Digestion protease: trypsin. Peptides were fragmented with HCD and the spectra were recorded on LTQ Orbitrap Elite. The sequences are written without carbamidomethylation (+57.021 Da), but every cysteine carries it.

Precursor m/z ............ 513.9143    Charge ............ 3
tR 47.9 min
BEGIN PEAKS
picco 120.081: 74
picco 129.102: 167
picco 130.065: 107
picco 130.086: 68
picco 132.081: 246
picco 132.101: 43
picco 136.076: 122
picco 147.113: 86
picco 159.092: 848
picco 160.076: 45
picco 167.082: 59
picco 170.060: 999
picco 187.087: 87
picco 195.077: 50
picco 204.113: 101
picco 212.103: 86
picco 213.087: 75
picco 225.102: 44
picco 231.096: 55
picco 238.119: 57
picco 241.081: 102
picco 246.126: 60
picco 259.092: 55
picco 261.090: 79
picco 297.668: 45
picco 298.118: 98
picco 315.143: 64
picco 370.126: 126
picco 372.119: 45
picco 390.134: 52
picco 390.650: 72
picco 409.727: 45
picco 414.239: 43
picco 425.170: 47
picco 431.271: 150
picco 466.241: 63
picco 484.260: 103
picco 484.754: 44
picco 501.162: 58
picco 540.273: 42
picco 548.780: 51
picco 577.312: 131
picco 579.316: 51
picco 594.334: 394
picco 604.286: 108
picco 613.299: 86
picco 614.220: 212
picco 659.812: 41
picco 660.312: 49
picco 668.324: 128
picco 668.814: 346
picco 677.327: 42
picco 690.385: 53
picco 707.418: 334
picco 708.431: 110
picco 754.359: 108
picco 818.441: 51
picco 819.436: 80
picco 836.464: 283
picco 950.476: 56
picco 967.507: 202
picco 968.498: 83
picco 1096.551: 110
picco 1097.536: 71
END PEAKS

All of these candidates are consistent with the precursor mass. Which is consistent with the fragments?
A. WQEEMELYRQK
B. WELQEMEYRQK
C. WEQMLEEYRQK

A, i.e. WQEEMELYRQK. Tally of matched b and y ions: 13 for A, 5 for B and 7 for C.

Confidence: 99%
Matched peaks:
129.102 → y1-H2O
130.086 → y1-NH3
136.076 → Imm-Y
147.113 → y1
159.092 → Imm-W
231.096 → int. EE-CO
241.081 → int. EE-H2O
259.092 → int. EE
261.090 → int. EM
297.668 → y4++
298.118 → b2-NH3
315.143 → b2
390.134 → int. EEM
409.727 → y6-H2O++
414.239 → y3-NH3
431.271 → y3
484.260 → y7++
540.273 → y8-NH3++
548.780 → y8++
577.312 → y4-NH3
594.334 → y4
604.286 → y9-H2O++
613.299 → y9++
668.324 → y10-H2O++
668.814 → y10-NH3++
677.327 → y10++
690.385 → y5-NH3
707.418 → y5
818.441 → y6-H2O
819.436 → y6-NH3
836.464 → y6
950.476 → y7-NH3
967.507 → y7
1096.551 → y8